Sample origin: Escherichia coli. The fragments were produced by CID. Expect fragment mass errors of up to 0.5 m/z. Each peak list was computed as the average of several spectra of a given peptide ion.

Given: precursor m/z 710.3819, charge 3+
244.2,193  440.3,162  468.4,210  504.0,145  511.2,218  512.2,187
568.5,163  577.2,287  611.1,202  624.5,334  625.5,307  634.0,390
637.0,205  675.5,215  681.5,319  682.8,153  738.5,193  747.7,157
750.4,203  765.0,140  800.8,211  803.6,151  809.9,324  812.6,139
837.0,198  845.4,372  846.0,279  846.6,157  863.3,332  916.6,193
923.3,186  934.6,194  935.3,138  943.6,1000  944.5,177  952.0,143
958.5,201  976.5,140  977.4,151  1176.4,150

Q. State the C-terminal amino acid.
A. K = lysine.

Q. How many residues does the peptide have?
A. 20 amino acid residues.

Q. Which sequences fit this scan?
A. {"FDTAAMLILEANNTIAPVPK": 0.99}

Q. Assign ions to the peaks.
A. 244.2 y(2) | 440.3 y(4) | 511.2 y(5) | 568.5 y(11)-H2O^2+ | 577.2 y(11)^2+ | 624.5 y(6) | 634.0 y(12)^2+ | 637.0 b(12)-H2O^2+ or b(6) | 681.5 y(13)-H2O^2+ | 750.4 b(7) | 803.6 y(15)-H2O^2+ | 809.9 b(15)^2+ | 812.6 y(15)^2+ | 845.4 b(16)^2+ | 863.3 b(8) | 943.6 b(18)^2+ | 958.5 b(9)-H2O | 976.5 b(9) | 1176.4 b(11)

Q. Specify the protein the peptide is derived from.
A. Probable L,D-transpeptidase YnhG (ynhG, P76193), residues 58 to 77.

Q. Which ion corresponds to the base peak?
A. m/z: 943.6 | Ion: b(18)^2+ | Description: the first 18 residues (FDTAAMLILEANNTIAPV), charge 2+

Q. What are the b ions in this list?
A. b7, b8, b9, b11, b15, b16 and b18.